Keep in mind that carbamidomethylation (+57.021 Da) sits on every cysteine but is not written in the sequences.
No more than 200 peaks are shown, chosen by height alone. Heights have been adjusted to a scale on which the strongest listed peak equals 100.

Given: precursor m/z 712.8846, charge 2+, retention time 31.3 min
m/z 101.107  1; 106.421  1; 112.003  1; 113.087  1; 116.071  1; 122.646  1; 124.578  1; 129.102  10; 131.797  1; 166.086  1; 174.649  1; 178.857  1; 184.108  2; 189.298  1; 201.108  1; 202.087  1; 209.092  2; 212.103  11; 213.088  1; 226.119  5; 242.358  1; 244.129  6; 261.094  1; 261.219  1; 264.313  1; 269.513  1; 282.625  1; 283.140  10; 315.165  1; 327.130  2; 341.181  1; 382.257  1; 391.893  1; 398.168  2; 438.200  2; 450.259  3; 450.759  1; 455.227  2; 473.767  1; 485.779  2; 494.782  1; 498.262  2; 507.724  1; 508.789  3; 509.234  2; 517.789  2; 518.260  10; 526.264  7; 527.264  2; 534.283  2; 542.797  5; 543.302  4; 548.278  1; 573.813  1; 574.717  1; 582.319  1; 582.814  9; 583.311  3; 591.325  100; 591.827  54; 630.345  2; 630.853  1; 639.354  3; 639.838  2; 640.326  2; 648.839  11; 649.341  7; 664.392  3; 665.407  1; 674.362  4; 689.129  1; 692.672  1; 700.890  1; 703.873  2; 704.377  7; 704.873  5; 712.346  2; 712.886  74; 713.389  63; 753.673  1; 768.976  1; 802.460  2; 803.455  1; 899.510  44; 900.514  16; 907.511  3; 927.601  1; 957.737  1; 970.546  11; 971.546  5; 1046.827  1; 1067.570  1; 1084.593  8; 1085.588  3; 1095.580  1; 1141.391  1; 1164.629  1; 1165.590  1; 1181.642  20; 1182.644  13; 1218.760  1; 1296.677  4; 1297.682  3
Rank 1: KDPNAPKRPPSAF (confidence 0.99)
Theoretical neutral mass: 1423.7572 Da; Share of listed intensity explained: 90%; Cleavages seen: 9 of 12; Order taken from the database: P9-A12
Explained peaks:
- 166.086: y1
- 518.260: y5
- 674.362: y6
- 802.460: y7
- 899.510: y8
- 450.259: y8^2+
- 970.546: y9
- 485.779: y9^2+
- 1084.593: y10
- 542.797: y10^2+
- 1181.642: y11
- 591.325: y11^2+
- 1296.677: y12
- 648.839: y12^2+
- 244.129: b2
- 341.181: b3
- 455.227: b4
- 526.264: b5
- 907.511: b8
- 630.345: b12^2+
- 1067.570: y10-NH3
- 534.283: y10-NH3^2+
- 582.319: y11-H2O^2+
- 582.814: y11-NH3^2+
- 639.838: y12-H2O^2+
- 640.326: y12-NH3^2+
- 226.119: b2-H2O
- 438.200: b4-NH3
- 509.234: b5-NH3
- 101.107: a1
- 704.377: precursor-NH3^2+
- 712.886: precursor^2+
- 184.108: int PN-CO
- 212.103: int PN
- 213.088: int DP
- 283.140: int PNA
- 327.130: int DPN
- 382.257: int PKR
- 398.168: int DPNA
- 664.392: int PNAPKR
- 450.759: y8^2+ 13C
- 527.264: b5 13C
- 543.302: y10^2+ 13C
- 583.311: y11-NH3^2+ 13C
- 591.827: y11^2+ 13C
- 649.341: y12^2+ 13C
- 704.873: precursor-NH3^2+ 13C
- 713.389: precursor^2+ 13C
- 900.514: y8 13C
- 971.546: y9 13C
- 1085.588: y10 13C
- 1182.644: y11 13C
- 1297.682: y12 13C

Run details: Organism of origin: Homo sapiens. The method of fragmentation was HCD.